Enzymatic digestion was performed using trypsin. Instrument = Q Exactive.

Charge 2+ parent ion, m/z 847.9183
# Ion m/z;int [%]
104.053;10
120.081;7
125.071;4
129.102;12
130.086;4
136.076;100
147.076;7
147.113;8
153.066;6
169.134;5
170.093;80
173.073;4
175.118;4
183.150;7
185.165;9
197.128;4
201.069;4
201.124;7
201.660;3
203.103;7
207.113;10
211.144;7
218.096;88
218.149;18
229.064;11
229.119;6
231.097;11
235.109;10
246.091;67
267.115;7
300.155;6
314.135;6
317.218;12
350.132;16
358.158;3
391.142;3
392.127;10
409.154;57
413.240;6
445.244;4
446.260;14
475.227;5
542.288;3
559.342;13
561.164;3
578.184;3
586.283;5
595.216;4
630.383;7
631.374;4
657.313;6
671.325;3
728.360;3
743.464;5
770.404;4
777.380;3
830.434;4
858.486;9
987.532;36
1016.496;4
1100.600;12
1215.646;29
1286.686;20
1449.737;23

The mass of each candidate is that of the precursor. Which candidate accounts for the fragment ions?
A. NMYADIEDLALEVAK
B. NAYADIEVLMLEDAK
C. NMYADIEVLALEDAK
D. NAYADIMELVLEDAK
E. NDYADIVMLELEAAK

Answer: A (NMYADIEDLALEVAK). Matched fragment ions of the b and y series: 16 for A, 2 for B, 11 for C, 2 for D and 2 for E.

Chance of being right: 99%
Identified fragments: [(147.11, "y1"), (218.15, "y2"), (317.22, "y3"), (446.26, "y4"), (559.34, "y5"), (630.38, "y6"), (743.46, "y7"), (858.49, "y8"), (987.53, "y9"), (1100.60, "y10"), (1215.65, "y11"), (1286.69, "y12"), (1449.74, "y13"), (246.09, "b2"), (409.15, "b3"), (595.22, "b5"), (129.10, "y1-H2O"), (130.09, "y1-NH3"), (201.12, "y2-NH3"), (229.06, "b2-NH3"), (391.14, "b3-H2O"), (392.13, "b3-NH3"), (578.18, "b5-NH3"), (218.10, "a2"), (207.11, "YA-CO internal"), (229.12, "DI internal"), (235.11, "YA internal"), (300.16, "ADI internal"), (350.13, "YAD internal"), (358.16, "DIE internal"), (413.24, "DLAL internal"), (104.05, "Imm-M"), (136.08, "Imm-Y")]